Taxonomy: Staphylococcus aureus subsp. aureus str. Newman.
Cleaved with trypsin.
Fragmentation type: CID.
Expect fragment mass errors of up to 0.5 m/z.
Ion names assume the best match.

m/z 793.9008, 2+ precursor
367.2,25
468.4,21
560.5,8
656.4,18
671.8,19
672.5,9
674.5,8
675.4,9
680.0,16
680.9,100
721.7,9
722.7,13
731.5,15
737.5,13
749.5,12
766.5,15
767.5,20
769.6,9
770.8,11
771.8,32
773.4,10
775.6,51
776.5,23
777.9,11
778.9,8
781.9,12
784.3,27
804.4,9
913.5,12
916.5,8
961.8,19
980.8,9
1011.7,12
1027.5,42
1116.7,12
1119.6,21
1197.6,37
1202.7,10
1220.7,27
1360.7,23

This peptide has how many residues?
Residue count: 14.

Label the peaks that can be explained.
| m/z | ion |
|---|---|
| 367.2 | y3 |
| 468.4 | y4 |
| 560.5 | b5 |
| 656.4 | y6 or b6-H2O |
| 674.5 | b6 |
| 680.9 | y12²⁺ |
| 737.5 | y13²⁺ |
| 913.5 | y8 |
| 1027.5 | y9 |
| 1119.6 | b10 |
| 1197.6 | y11 |
| 1202.7 | b11-H2O |
| 1220.7 | b11 |
| 1360.7 | y12 |

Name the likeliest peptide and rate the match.
ILYGLNEQGMTPDK[Label:13C(6)15N(2)], 99%

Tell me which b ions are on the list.
b5, b6, b10 and b11.

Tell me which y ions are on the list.
y3, y4, y8, y9, y11, y12 and y13.

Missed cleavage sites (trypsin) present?
Count: 0.